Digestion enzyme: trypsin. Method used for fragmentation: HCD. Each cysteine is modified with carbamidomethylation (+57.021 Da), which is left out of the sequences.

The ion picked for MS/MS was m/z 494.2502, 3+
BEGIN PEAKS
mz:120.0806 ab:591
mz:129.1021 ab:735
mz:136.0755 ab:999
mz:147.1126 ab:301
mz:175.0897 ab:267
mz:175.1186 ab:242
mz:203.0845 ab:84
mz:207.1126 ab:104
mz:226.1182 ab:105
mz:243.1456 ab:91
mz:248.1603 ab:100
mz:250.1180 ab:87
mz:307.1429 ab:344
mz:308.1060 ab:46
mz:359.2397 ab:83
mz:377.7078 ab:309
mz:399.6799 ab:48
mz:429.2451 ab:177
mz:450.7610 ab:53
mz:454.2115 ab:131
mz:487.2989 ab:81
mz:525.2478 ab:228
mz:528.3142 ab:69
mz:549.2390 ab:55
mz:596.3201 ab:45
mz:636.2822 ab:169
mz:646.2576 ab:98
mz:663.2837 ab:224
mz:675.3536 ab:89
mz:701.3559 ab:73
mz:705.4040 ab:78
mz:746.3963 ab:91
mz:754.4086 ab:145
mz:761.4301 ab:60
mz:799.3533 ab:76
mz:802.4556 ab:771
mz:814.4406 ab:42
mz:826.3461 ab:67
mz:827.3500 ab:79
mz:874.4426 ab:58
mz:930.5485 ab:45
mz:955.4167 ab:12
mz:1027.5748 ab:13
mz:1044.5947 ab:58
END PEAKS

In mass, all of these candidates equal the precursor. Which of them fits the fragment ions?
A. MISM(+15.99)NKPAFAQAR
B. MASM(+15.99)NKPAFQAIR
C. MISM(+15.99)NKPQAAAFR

Result: B, MASM(+15.99)NKPAFQAIR.

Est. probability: 0.99
Ion assignments: 175.1186 is y1, 359.2397 is y3, 487.2989 is y4, 705.4040 is y6, 802.4556 is y7, 930.5485 is y8, 1044.5947 is y9, 596.3201 is y10++, 675.3536 is y12++, 203.0845 is b2, 1027.5748 is y9-NH3, 175.0897 is a2, 120.0806 is F immonium